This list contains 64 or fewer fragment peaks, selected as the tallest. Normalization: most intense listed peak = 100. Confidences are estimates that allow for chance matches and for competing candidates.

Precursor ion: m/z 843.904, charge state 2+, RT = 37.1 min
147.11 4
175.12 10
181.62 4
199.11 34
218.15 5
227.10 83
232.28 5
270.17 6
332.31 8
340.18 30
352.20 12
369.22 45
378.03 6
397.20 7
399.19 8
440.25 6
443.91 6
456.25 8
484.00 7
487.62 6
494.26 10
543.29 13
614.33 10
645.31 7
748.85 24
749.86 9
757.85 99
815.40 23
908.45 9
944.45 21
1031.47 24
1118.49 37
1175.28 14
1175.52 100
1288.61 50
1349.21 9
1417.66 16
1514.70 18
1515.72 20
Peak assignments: {"1175.52": "y12", "757.85": "y15^2+", "227.10": "int. PE", "1288.61": "y13", "369.22": "y3", "1118.49": "y11", "199.11": "int. TP", "340.18": "int. PEL", "1031.47": "y10", "748.85": "y15-H2O^2+", "815.40": "y8", "944.45": "y9", "1515.72": "y15 isotope", "1514.70": "y15", "1417.66": "y14", "543.29": "y5", "352.20": "y3-NH3", "494.26": "b5-H2O", "175.12": "y1", "456.25": "y4", "399.19": "b4"}
Proposed peptide: ATPELGSSENSASSPPR
Match confidence: 99%
Modifications: none
Formula: C68H111N21O29
Calculated mass: 1685.7857 Da
Intensity explained: 84%
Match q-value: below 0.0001
Protein's organism: Homo sapiens
Order not fixed by the main ion series: A1-T2, N10-A12

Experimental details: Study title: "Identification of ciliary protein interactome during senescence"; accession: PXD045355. The sample material stems from Homo sapiens. Sample details: strain: RPTEC/TERT1; material: renal proximal tubular epithelial cells; genotype: APEX2 only; extract: streptavidin enrichment of biotinylated proteins. The digestion used trypsin. Acquired on Q Exactive.